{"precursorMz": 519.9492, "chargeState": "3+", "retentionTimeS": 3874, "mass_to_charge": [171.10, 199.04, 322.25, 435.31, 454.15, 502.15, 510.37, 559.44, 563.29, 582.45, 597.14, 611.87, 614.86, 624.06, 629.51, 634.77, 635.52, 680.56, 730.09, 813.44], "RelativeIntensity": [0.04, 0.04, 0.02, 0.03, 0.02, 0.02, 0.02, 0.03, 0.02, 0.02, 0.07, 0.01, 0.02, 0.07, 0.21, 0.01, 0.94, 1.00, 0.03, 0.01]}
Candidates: {"VVLEDKEYFLFR": "very high"}
Mods: none | Elemental formula: C75H112N16O20 | Calculated mass: 1556.8239 Da | Precursor mass error: +1.2 ppm | Cleavages seen: 8 of 11 | Observed mass: 1556.826 Da | Order not fixed by the main ion series: D5-E7, F11-R12
Fragment matches: {"171.10": "a2", "199.04": "b2", "322.25": "y2", "435.31": "y3", "559.44": "y8++", "582.45": "y4", "624.06": "y9++", "680.56": "y10++", "730.09": "y11++", "813.44": "b7"}

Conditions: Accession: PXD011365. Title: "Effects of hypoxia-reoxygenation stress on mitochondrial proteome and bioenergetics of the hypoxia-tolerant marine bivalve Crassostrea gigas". The sample was obtained from Magallana gigas. Sample details: material: gill mitochondria. Cleavage enzyme: trypsin. Fragmentation = CID. MS2 resolution: low (0.5 m/z tolerance).